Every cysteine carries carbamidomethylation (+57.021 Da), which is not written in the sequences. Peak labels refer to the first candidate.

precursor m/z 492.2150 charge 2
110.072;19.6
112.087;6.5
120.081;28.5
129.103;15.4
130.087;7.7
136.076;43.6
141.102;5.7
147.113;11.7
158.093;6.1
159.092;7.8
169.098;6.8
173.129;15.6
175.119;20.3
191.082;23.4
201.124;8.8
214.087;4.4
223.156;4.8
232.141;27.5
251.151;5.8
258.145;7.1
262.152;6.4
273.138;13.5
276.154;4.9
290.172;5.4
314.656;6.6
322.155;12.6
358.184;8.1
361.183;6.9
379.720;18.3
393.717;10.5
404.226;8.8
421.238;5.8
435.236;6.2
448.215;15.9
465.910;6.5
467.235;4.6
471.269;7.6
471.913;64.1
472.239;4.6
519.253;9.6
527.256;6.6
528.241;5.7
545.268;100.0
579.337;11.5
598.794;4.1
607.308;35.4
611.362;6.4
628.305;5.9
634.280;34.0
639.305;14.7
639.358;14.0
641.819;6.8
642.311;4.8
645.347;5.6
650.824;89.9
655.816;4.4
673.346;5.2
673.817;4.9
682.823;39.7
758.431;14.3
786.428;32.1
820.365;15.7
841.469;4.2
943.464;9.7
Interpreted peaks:
- 175.119: y1
- 404.226: y3
- 519.253: y4
- 634.280: y5
- 820.365: y6
- 158.093: y1-NH3
- 322.155: a2
- 112.087: immonium R-NH3
- 136.076: immonium Y
- 159.092: immonium W
Call: YWDDQTR 0.99
PTMs: none
Formula: C43H58N12O15
Cleavages seen: 5 of 6
Observed mass: 982.415 Da
Order not fixed by the main ion series: Q5-T6

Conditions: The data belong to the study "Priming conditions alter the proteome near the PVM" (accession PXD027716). The sample was obtained from Mus musculus. Experimental condition: strain: T. gondii ME49 expressing GFP and luciferase; material: bone marrow-derived dendritic cells; treatment: Toxoplasma gondii infection; time: 2 h post-infection. Proteins were cut into peptides with trypsin. The mass spectrometer used was Q Exactive HF, with HCD as the fragmentation method.